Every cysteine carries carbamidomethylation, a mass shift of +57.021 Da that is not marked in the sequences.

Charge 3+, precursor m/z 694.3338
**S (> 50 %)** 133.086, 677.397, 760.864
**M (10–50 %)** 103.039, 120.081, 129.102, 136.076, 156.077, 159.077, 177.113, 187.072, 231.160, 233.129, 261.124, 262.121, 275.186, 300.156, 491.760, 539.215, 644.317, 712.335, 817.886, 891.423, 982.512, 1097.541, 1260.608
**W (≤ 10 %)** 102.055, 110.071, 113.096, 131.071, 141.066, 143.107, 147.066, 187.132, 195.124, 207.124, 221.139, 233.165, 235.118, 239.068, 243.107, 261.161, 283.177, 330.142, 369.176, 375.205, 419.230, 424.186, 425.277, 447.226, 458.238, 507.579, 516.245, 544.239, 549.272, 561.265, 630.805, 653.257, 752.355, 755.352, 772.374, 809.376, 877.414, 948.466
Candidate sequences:
1. GELFNPYYDPLQWKSSH (confidence 99%)
Molecular formula: C98H133N23O28 | Monoisotopic mass: 2079.9690 Da | Mass error: +5.1 ppm | Share of listed intensity explained: 63% | Bond coverage: 14 of 16 | Species: Homo sapiens | Precursor neutral mass: 2079.980 Da | Order not shown by the fragments: G1-E2, P10-L11
Peak annotations:
y_12^2+	760.864
y_8	982.512
b_3	300.156
b_2	187.072
internal-PYYD	539.215
imm. F	120.081
y_13^2+	817.886
y_8^2+	491.760
internal-PY-28	233.129
y_1	156.077
y_10	1260.608
internal-PY	261.124
y_9	1097.541
y_5	644.317
imm. Y	136.076
y_11^2+	712.335
a_2	159.077
internal-FN	262.121
y_14^2+	891.423
internal-LF-28	233.165
y_3	330.142
imm. E	102.055
imm. H	110.071
y_6	772.374
y_4	458.238
internal-LF	261.161
y_10^2+	630.805
y_9^2+	549.272
a_4	419.230
b_5-17	544.239
y_13-17^2+	809.376
internal-PYY	424.186
y_12-17^2+	752.355
y_6-17	755.352
internal-LFN	375.205
b_4	447.226
b_5	561.265
y_2	243.107

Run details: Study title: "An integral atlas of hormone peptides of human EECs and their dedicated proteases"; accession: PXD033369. Origin (species): Homo sapiens. Experimental condition: genotype: wild type. Take into account that no protease digestion was applied to these peptides. Acquired on Orbitrap Exploris 480.